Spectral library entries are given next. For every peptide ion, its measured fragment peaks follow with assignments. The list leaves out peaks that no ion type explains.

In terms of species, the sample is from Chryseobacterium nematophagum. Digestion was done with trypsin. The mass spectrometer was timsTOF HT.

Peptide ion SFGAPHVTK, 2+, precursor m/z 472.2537
235.11	36	b2
248.16	45	y2
292.13	85	b3
347.23	44	y3
363.18	92	int GAPH
484.29	137	y4
563.32	98	y5-H2O
581.34	562	y5
652.38	96	y6
691.39	56	y7-H2O
709.40	999	y7
856.47	147	y8
Chance of being right: 0.99

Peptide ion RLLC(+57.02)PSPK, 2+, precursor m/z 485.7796
244.17	133	y2
331.20	49	y3
345.12	18	int C(+57.02)PS
355.28	56	a3
383.28	221	b3
410.24	20	y4-H2O
428.25	70	y4
476.77	91	p-H2O++
515.31	142	a4
543.31	588	b4
588.28	34	y5
699.40	720	a6
709.38	240	b6-H2O
710.37	88	b6-NH3
727.39	999	b6
Chance of being right: 0.99